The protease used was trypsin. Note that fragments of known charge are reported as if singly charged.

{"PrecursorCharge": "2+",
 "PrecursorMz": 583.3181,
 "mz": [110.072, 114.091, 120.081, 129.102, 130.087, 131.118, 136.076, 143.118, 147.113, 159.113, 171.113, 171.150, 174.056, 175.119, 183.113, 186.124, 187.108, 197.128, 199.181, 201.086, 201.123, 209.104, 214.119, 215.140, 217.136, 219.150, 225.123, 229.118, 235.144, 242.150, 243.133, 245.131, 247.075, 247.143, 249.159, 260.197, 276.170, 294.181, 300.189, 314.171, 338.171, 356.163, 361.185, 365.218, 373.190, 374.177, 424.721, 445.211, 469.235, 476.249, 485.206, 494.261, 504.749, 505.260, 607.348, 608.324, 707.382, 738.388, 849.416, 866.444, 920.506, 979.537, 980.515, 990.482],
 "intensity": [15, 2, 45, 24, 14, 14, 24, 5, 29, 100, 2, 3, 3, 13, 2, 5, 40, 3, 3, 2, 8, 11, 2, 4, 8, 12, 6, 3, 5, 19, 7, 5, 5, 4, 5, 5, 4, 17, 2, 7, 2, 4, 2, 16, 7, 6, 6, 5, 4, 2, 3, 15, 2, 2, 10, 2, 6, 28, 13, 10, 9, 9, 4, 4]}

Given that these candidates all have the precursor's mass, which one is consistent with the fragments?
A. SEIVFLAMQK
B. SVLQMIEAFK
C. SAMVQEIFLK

Answer: B

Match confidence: 99%
Annotation:
y_1	147.11
y_2	294.18
y_3	365.22
y_4	494.26
y_5	607.35
y_6	738.39
y_7	866.44
y_8	979.54
b_2	187.11
b_3	300.19
y_1-H2O	129.10
y_1-NH3	130.09
y_2-H2O	276.17
y_4-H2O	476.25
y_6-NH3(2+)	361.19
y_7-NH3	849.42
y_7-H2O(2+)	424.72
a_2	159.11
internal-EA	201.09
internal-IE-CO	215.14
internal-MI-CO	217.14
internal-IE-H2O	225.12
internal-LQ	242.15
internal-IE	243.13
internal-MI	245.13
internal-IEA	314.17
internal-MIE-H2O	356.16
internal-LQM	373.19
internal-MIE	374.18
internal-MIEA	445.21
imm. F	120.08